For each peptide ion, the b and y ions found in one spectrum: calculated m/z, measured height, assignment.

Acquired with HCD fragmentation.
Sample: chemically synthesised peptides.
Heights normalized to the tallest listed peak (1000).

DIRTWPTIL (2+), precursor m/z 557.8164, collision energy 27
> {132.102, 330} (y1)
> {229.118, 80} (b2)
> {245.186, 470} (y2)
> {336.677, 30} (b5++)
> {385.203, 150} (b6++)
> {435.727, 340} (b7++)
> {443.286, 300} (y4)
> {486.267, 40} (b4)
> {492.269, 170} (b8++)
> {629.366, 10} (y5)
> {672.346, 500} (b5)
> {769.399, 10} (b6)
> {870.447, 1000} (b7)
> {886.515, 40} (y7)
> {983.531, 380} (b8)

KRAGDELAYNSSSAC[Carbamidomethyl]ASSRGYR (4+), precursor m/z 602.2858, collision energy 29
> {175.119, 133} (y1)
> {385.711, 167} (b7++)
> {398.707, 33} (y7++)
> {421.230, 267} (b8++)
> {478.722, 33} (y8++)
> {502.762, 167} (b9++)
> {514.241, 67} (y9++)
> {522.564, 33} (y14+++)
> {528.289, 33} (b5)
> {557.757, 267} (y10++)
> {559.783, 100} (b10++)
> {601.273, 467} (y11++)
> {603.299, 67} (b11++)
> {644.789, 833} (y12++)
> {657.331, 133} (b6)
> {701.810, 1000} (y13++)
> {770.416, 133} (b7)
> {783.342, 567} (y14++)
> {818.860, 300} (y15++)
> {841.453, 233} (b8)

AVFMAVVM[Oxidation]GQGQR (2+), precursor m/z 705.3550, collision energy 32
> {171.113, 440} (b2)
> {175.119, 150} (y1)
> {303.178, 60} (y2)
> {318.181, 820} (b3)
> {346.661, 10} (y6++)
> {360.199, 270} (y3)
> {396.195, 70} (y7++)
> {445.729, 30} (y8++)
> {449.222, 300} (b4)
> {481.248, 30} (y9++)
> {488.258, 80} (y4)
> {520.259, 360} (b5)
> {545.279, 620} (y5)
> {546.768, 40} (y10++)
> {619.327, 170} (b6)
> {692.314, 610} (y6)
> {718.396, 40} (b7)
> {791.383, 1000} (y7)
> {890.451, 680} (y8)
> {961.488, 830} (y9)
> {1092.529, 320} (y10)
> {1239.597, 140} (y11)